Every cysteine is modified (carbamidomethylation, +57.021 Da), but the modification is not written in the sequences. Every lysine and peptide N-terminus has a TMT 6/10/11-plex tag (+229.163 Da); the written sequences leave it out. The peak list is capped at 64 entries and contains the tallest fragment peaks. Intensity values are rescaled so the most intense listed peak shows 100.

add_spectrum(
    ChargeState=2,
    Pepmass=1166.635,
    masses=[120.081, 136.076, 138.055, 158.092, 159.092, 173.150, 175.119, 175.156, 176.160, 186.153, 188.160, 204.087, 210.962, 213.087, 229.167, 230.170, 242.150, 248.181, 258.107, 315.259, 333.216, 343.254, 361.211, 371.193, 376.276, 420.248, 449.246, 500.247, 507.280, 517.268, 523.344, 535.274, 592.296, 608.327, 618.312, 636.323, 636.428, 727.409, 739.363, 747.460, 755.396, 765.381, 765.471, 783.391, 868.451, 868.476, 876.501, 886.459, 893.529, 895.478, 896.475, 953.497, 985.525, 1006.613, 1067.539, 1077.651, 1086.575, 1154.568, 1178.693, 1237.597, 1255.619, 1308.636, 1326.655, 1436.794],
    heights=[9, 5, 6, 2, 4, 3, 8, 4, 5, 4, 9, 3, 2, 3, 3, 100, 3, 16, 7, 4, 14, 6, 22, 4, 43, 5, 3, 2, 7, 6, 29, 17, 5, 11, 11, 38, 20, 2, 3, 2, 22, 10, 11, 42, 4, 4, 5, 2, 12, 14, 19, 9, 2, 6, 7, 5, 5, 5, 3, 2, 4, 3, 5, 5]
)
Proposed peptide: MSSTFIGNSTAIQELFK
Confidence in the match: 98%
Elemental formula: C99[13C]8H172N22[15N]2O31S
Theoretical neutral mass: 2331.2550 Da
Explained intensity: 80%
Bond coverage: 15 of 16
Precursor neutral mass: 2331.255 Da
Stretches of unproven order: none
Fragment ions:
376.276  y1
523.344  y2
636.428  y3
765.471  y4
893.529  y5
1006.613  y6
1077.651  y7
1178.693  y8
1436.794  y11
361.211  b1
535.274  b3
636.323  b4
783.391  b5
896.475  b6
953.497  b7
1067.539  b8
1154.568  b9
1255.619  b10
1326.655  b11
747.460  y4-H2O
876.501  y5-NH3
517.268  b3-H2O
618.312  b4-H2O
765.381  b5-H2O
1237.597  b10-H2O
1308.636  b11-H2O
333.216  a1
420.248  a2
507.280  a3
608.327  a4
755.396  a5
868.476  a6
242.150  int IQ
258.107  int QE
371.193  int IQE
120.081  immonium F
230.170  cleaved tag

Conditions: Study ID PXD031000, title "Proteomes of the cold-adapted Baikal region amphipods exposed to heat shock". The sample: organism: Eulimnogammarus cyaneus; material: whole body; mixed conditions: heat shock (24.6 °C, 24 h), control 6 °C before and after exposition, pooled reference. Protease used: trypsin. The instrument was Q Exactive. Processing: isotope clusters collapsed and converted to charge 1; other peaks left as measured.